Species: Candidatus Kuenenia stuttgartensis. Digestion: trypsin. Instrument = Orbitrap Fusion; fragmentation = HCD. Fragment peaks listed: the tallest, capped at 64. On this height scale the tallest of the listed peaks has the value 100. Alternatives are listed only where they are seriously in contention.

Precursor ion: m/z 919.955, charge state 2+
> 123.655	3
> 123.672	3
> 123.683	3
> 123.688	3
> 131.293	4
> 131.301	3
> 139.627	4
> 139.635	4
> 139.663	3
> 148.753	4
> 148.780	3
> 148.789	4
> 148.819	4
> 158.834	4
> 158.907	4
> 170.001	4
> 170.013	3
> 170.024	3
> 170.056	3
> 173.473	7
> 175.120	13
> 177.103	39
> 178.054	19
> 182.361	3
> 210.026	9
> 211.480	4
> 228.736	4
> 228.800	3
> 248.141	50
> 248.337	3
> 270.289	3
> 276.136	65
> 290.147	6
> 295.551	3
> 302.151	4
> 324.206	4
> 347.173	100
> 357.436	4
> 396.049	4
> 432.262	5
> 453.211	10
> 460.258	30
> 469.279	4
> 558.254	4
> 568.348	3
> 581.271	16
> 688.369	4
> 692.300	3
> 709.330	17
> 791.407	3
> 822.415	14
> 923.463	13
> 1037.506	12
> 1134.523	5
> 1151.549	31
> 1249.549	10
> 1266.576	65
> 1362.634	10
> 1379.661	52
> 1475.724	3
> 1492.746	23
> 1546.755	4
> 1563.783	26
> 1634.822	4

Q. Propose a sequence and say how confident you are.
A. (cam)-FAALLDNNTLQQYDR
Match probability: 0.85

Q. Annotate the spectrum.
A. 347.17 b3, 1266.58 y10, 276.14 b2, 1379.66 y11, 248.14 a2, 177.10 a1, 1151.55 y9, 460.26 b4, 1563.78 y13, 1492.75 y12, 709.33 y5, 581.27 y4, 822.42 y6, 923.46 y7, 175.12 y1, 1037.51 y8, 453.21 y3, 1249.55 y10-NH3, 1362.63 y11-NH3, 290.15 y2, 432.26 a4, 1134.52 y9-NH3, 1634.82 y14, 1546.76 y13-NH3, 688.37 b6, 1475.72 y12-NH3, 692.30 y5-NH3

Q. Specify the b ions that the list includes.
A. b2, b3, b4 and b6.

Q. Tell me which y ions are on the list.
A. y1, y2, y3, y4, y5, y6, y7, y8, y9, y10, y11, y12, y13 and y14.

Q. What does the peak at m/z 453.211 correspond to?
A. That peak, m/z 453.211, is y3: the last 3 residues (YDR), charge 1+.

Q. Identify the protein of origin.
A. Zinc ribbon domain protein (KsCSTR_46720, Q1PW64, Kuenenia stuttgartiensis), residues 167 to 181.